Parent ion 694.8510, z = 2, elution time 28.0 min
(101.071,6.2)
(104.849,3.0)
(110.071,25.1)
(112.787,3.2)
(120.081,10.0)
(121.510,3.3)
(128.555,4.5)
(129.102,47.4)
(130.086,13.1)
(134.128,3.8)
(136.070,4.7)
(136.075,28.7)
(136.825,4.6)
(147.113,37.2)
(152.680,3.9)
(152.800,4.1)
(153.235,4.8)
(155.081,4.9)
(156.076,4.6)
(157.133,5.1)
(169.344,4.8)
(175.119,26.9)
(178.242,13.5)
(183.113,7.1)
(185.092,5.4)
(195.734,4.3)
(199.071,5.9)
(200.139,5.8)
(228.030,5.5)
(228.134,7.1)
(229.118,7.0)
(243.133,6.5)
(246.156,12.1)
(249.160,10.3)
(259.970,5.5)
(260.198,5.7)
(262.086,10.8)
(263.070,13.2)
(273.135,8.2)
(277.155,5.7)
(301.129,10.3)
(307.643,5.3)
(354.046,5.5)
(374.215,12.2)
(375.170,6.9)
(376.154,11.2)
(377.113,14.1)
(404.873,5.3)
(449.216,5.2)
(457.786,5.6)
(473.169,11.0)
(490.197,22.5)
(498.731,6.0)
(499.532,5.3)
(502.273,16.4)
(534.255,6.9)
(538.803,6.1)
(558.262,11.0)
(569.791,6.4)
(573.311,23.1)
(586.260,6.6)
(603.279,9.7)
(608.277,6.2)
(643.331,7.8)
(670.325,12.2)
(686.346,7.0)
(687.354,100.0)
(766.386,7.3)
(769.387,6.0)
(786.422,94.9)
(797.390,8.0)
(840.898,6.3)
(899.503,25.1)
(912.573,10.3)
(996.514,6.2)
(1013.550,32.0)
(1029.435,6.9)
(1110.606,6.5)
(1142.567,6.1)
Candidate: LDM[Oxidation]NLVNAQQAR (near certain)
Matched intensity: 52% | Bond coverage: 10 of 11 | Protein's organism: Prevotella intermedia | Residues the ladder does not order: L1-D2
Peaks accounted for: 687.354 = y6 | 786.422 = y7 | 1013.550 = y9 | 175.119 = y1 | 899.503 = y8 | 573.311 = y5 | 490.197 = b4 | 502.273 = y4 | 377.113 = internal DM[Oxidation]N | 263.070 = internal DM[Oxidation] | 374.215 = y3 | 670.325 = y6-NH3 | 246.156 = y2 | 376.154 = b3 | 473.169 = b4-NH3 | 262.086 = internal M[Oxidation]N | 603.279 = b5 | 228.134 = internal NL | 229.118 = b2 | 375.170 = internal M[Oxidation]NL | 586.260 = b5-NH3 | 101.071 = Imm-Q | 996.514 = y9-NH3 | 200.139 = internal NL-CO

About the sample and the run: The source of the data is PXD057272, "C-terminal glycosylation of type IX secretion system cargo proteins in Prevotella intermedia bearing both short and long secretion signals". Organism of origin: Prevotella intermedia ATCC 25611 = DSM 20706. Recorded for this sample: strain: ATCC 25611; medium: brain-heart infusion and tryptic soy broth with hemin, vitamin K and cysteine; time: 24 h growth. The sample was digested using trypsin. Analysis was carried out on Orbitrap Fusion Lumos.